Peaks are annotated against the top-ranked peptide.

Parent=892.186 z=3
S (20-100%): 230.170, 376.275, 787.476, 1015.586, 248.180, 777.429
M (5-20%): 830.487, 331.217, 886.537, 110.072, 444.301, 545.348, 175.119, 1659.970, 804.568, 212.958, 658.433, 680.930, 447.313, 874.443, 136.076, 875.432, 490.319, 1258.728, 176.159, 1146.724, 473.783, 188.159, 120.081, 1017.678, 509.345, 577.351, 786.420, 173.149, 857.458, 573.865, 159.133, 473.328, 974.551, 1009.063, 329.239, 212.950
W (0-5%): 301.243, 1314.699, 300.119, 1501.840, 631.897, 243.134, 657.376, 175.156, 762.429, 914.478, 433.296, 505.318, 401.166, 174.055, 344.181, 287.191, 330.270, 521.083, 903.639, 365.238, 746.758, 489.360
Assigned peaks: 376.275 = y1 +K(tmt), 447.313 = y2 +A, 804.568 = y3 +K(tmt), 903.639 = y4 +V, 1017.678 = y5 +N, 509.345 = y5^2, 1146.724 = y6 +E, 573.865 = y6^2, 680.930 = y8^2 +TI, 1659.970 = y11 +PSD, 830.487 = y11^2, 1009.063 = y14^2 +EVE, 331.217 = b1 +(tmt)-T, 444.301 = b2 +I, 545.348 = b3 +T, 658.433 = b4 +L, 787.476 = b5 +E, 886.537 = b6 +V, 1015.586 = b7 +E, 1314.699 = b10 +PSD, 243.134 = int LE, 300.119 = int PSD, 344.181 = int TLE, 401.166 = int PSDT, 230.170 = intact tag
Possible identities:
1. (tmt)-TITLEVEPSDTIENVK(tmt)AK(tmt) [very strong]
Elemental formula: C110[13C]12H207N24[15N]3O38
Monoisotopic mass: 2673.5409 Da
Intensity explained: 58%
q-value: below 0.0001
Neutral mass: 2673.536 Da

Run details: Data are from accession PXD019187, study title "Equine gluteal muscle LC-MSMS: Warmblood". This sample is of Equus caballus origin. Sample details: strain: Warmblood; material: gluteus medius muscle; mixed groups: myofibrillar myopathy and control horses in one TMT10 set; extract: RIPA buffer protein extract, tryptic peptides. Digestion protease: trypsin. MS instrument: Q Exactive HF.